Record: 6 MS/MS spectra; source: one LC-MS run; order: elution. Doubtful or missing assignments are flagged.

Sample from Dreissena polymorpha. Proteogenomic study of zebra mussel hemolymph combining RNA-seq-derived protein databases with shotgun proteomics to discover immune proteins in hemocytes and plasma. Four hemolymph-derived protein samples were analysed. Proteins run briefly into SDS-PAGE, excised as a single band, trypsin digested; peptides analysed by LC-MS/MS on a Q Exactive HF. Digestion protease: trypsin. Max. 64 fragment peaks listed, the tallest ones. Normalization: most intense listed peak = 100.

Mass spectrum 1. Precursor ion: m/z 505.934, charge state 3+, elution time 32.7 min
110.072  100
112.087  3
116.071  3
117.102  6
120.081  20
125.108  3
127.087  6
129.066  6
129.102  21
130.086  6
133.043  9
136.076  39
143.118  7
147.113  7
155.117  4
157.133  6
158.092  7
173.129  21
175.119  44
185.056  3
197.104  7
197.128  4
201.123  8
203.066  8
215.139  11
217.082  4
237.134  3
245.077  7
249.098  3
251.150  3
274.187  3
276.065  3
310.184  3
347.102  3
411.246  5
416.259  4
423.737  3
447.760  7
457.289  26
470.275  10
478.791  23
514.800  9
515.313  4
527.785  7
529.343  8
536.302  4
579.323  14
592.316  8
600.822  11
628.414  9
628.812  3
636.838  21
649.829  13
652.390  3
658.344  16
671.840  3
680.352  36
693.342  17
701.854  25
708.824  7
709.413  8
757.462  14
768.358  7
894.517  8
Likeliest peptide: LSDEDAGRLNK[Carbamyl]VR
Reliability: 0.35
Runners-up: [Carbamyl]-LSDEDAGRLNKVR [0.30]; other [0.35]
Measured neutral mass: 1514.780 Da
Fragment annotation for the leading candidate: imm. R-NH3 112.087 | y1-NH3 158.092 | a2 173.129 | y1 175.119 | b2 201.123 | y2 274.187 | y8-NH3++ 470.275 | y8++ 478.791 | y9-NH3++ 527.785 | y9++ 536.302 | y10-NH3++ 592.316 | y10++ 600.822 | y11-NH3++ 649.829 | y11++ 658.344 | y12-NH3++ 693.342 | y12++ 701.854

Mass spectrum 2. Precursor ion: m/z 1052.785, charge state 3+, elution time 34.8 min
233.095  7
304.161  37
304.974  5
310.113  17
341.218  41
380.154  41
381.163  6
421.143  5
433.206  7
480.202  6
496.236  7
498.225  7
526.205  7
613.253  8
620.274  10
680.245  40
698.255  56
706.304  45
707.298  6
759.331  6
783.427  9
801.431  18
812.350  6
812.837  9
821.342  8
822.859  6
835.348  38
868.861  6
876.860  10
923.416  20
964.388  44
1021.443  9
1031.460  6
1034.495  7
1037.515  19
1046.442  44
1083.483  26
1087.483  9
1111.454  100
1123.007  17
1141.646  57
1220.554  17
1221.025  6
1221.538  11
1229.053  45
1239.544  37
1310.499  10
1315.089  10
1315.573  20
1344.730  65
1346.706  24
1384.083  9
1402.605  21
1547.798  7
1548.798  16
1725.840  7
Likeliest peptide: EMQHGDPDREDVTNQYKFEEGSEEER selected as M+2
Reliability: 0.99
Source protein: Transglutaminase C-terminal domain-containing protein (DPMN_169871, A0A9D4IB12) | Location: 69-94 | Measured neutral mass: 3155.333 Da (M+2 peak)
Fragment annotation: a2 233.095 | y2 304.161 | int(HGD) 310.113 | y3 433.206 | b4 526.205 | int(PDRED) 613.253 | y10++ 620.274 | b6-H2O 680.245 | b6 698.255 | y6 706.304 | b14++ 812.837 | y13++ 822.859 | y7 835.348 | b15++ 876.860 | y8 964.388 | parent-NH3+++ 1046.442 | b18-NH3++ 1087.483 | y9 1111.454 | y18++ 1123.007 | y20-NH3++ 1220.554 | y10-H2O 1221.538 | y20++ 1229.053 | y10 1239.544 | b11 1310.499 | y22++ 1315.089 | y11 1402.605

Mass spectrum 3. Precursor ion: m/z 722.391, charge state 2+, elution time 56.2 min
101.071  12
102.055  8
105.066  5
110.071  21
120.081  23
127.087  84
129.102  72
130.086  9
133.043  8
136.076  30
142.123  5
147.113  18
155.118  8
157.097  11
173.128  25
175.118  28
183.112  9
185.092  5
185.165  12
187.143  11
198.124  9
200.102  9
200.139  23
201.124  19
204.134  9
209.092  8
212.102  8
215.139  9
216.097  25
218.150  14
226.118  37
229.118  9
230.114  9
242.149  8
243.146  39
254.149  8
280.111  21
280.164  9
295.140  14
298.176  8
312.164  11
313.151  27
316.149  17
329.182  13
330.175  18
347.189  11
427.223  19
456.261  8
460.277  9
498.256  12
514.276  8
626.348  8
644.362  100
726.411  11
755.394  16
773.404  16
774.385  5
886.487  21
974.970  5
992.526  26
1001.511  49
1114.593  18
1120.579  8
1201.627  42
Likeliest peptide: AK[Carbamyl]SIDLEPSLEAK
Reliability: 0.85
Runners-up: other [0.15]
Measured neutral mass: 1442.767 Da
Fragment annotation: imm. E 102.055 | y1-H2O 129.102 | y1-NH3 130.086 | y1 147.113 | int(PS-CO) 157.097 | int(PS) 185.092 | y2-H2O 200.139 | y2-NH3 201.124 | y2 218.150 | b2-NH3 226.118 | int(ID) 229.118 | b2 243.146 | int(PSL-H2O) 280.164 | int(PSL) 298.176 | b3-H2O 312.164 | b3-NH3 313.151 | int(SID) 316.149 | y3-H2O 329.182 | b3 330.175 | y3 347.189 | y4 460.277 | int(PSLEA) 498.256 | y6-H2O 626.348 | y6 644.362 | y7-H2O 755.394 | y7 773.404 | y8 886.487 | y9 1001.511 | y10 1114.593 | y11 1201.627

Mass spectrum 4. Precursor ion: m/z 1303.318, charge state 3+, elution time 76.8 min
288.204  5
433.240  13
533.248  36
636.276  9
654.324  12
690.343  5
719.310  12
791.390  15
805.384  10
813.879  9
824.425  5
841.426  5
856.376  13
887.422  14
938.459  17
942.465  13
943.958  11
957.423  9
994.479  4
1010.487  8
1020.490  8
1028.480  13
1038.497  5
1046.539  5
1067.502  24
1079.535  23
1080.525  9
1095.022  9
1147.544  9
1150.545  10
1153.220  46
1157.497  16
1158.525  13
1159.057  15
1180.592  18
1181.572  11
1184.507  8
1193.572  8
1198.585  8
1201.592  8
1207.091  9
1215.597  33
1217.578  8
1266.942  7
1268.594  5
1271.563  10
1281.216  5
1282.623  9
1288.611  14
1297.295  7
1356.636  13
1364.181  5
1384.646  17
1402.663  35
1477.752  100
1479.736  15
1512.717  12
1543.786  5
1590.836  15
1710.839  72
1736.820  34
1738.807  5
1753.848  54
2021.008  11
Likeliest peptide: NRFDGEHTAENLKNFITSNQLPTVIEFTQESAQK selected as M+1
Reliability: 0.99
Source protein: Protein disulfide-isomerase (DPMN_032325, A0A9D4M3R1) | Location: 211-244 | Measured neutral mass: 3906.932 Da (M+1 peak)
Fragment annotation: y4 433.240 | b4 533.248 | b11++ 636.276 | y6 690.343 | b6 719.310 | y7 791.390 | b14-NH3++ 805.384 | b14++ 813.879 | b7 856.376 | b15++ 887.422 | y8 938.459 | b16++ 943.958 | b8 957.423 | b17++ 994.479 | y9 1067.502 | b19++ 1095.022 | b20-NH3++ 1150.545 | b10 1157.497 | b20++ 1159.057 | y10 1180.592 | b21-NH3++ 1207.091 | b21++ 1215.597 | parent-NH3+++ 1297.295 | a12 1356.636 | b24++ 1364.181 | b12 1384.646 | y13 1477.752 | b13 1512.717 | y14 1590.836 | y18 2021.008

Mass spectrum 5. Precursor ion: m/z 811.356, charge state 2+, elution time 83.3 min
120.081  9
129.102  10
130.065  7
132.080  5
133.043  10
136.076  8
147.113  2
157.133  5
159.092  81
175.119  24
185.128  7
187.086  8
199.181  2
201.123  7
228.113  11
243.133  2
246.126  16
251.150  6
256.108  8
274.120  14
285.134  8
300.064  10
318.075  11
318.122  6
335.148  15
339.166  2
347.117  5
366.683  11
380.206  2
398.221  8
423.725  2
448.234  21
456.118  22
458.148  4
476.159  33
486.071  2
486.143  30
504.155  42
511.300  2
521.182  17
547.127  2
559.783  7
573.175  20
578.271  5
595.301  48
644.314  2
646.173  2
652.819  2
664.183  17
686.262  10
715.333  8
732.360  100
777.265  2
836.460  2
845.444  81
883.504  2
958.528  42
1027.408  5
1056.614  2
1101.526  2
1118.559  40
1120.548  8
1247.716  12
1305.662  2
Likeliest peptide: C[Pyro-carbamidomethyl]SSWC[Carbamidomethyl]IIHFLC[Carbamidomethyl]R
Reliability: 0.70
Runners-up: other [0.30]
Measured neutral mass: 1620.697 Da
Fragment annotation: imm. F 120.081 | imm. C(cam) 133.043 | imm. W 159.092 | y1 175.119 | int(SW-CO) 246.126 | int(IH) 251.150 | int(SW-H2O) 256.108 | int(SW) 274.120 | int(HF) 285.134 | b3-H2O 300.064 | b3 318.075 | y2-NH3 318.122 | y2 335.148 | int(WC[Carbamidomethyl]) 347.117 | int(IHF) 398.221 | y3 448.234 | a4 476.159 | b4-H2O 486.143 | b4 504.155 | int(IIHF) 511.300 | int(SSWC[Carbamidomethyl]) 521.182 | y8++ 559.783 | y4-NH3 578.271 | y4 595.301 | y9-NH3++ 644.314 | b5-H2O 646.173 | y9++ 652.819 | b5 664.183 | y5-NH3 715.333 | y5 732.360 | b6 777.265 | y6 845.444 | y7 958.528 | b8 1027.408 | y8-NH3 1101.526 | y8 1118.559

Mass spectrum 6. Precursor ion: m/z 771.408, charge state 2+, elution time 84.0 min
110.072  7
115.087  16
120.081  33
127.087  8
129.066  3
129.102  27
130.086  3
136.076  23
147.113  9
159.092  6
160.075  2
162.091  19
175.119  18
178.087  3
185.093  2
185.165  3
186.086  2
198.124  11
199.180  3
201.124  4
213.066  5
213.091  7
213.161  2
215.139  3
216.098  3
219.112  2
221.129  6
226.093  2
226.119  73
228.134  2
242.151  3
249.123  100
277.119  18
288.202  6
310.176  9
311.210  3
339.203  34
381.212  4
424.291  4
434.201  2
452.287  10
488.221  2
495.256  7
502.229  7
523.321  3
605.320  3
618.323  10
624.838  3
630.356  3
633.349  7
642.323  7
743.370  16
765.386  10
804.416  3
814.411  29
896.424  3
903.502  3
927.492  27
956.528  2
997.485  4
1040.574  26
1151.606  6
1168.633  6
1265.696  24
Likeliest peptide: [Delta:H(2)C(2)]-SYPQLLATFNAYK
Reliability: 0.85
Runners-up: other [0.15]
Source protein: Annexin (DPMN_098065, A0A9D4R6A9) | Location: 211-223 | Measured neutral mass: 1540.801 Da
Fragment annotation: imm. F 120.081 | y1-H2O 129.102 | y1-NH3 130.086 | imm. Y 136.076 | y1 147.113 | int(NA) 186.086 | int(PQ-CO) 198.124 | int(PQ) 226.119 | int(QL) 242.151 | a2 249.123 | b2 277.119 | y2 310.176 | int(PQL) 339.203 | y3 381.212 | int(ATFN) 434.201 | int(PQLL) 452.287 | y4 495.256 | b4 502.229 | int(PQLLA) 523.321 | y11-NH3++ 624.838 | y11++ 633.349 | y5 642.323 | y6 743.370 | y7 814.411 | y8 927.492 | y9 1040.574 | y10-NH3 1151.606 | y10 1168.633 | y11 1265.696